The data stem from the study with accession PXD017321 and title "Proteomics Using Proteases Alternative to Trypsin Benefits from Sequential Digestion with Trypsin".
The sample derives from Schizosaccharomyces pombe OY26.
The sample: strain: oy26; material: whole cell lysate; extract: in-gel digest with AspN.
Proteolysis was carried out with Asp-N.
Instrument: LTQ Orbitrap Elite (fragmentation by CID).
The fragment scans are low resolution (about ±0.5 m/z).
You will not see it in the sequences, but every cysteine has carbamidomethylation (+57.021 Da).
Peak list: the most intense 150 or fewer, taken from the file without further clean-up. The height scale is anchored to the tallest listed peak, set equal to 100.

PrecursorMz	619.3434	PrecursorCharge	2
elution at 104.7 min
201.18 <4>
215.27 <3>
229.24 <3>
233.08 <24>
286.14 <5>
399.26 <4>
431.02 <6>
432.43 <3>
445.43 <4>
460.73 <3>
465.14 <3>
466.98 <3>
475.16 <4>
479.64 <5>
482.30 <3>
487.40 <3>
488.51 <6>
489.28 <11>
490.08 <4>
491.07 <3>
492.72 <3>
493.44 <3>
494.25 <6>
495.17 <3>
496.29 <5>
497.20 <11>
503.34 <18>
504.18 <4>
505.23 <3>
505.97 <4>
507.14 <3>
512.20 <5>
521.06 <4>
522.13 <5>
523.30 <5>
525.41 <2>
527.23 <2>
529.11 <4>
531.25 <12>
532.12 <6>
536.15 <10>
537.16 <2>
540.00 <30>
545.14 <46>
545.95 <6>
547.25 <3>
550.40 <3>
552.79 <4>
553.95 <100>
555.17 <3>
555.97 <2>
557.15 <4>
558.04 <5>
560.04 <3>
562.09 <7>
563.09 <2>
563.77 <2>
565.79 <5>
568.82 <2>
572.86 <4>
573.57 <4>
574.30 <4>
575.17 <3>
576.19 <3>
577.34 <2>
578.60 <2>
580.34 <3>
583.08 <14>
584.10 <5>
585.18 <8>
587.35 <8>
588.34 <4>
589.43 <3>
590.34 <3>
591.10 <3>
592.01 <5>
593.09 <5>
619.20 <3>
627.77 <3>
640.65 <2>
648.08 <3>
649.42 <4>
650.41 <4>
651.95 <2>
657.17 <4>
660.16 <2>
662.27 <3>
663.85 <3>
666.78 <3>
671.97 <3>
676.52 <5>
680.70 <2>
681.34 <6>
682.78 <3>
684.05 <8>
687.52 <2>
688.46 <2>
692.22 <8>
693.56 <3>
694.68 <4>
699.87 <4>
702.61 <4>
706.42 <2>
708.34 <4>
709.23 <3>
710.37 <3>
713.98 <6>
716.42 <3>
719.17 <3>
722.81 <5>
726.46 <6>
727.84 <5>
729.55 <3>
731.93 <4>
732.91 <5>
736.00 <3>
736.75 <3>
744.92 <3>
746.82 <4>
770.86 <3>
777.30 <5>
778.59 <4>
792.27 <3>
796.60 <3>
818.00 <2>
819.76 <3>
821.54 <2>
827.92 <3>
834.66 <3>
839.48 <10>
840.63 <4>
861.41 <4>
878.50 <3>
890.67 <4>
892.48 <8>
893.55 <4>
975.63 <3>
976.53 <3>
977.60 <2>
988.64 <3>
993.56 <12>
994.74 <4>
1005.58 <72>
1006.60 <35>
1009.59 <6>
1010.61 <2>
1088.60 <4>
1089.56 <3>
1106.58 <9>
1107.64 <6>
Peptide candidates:
- DLGLLHENITL (99%)
PTMs: none
Molecular formula: C55H92N14O18
Calculated mass: 1236.6714 Da
Error: +0.7 ppm
Residues whose order the peaks leave open: D1-L2, L5-H6, E7-N8
Assignments: 201.18: a2, 233.08: y2, 286.14: b3, 399.26: b4, 503.34: b9^2+, 553.95: b10^2+, 649.42: b6, 708.34: y6-18, 839.48: y7, 840.63: y7 iso1, 892.48: b8, 893.55: b8 iso1, 1005.58: b9, 1006.60: b9 iso1, 1009.59: y9, 1010.61: y9 iso1, 1088.60: b10-18, 1106.58: b10, 1107.64: b10 iso1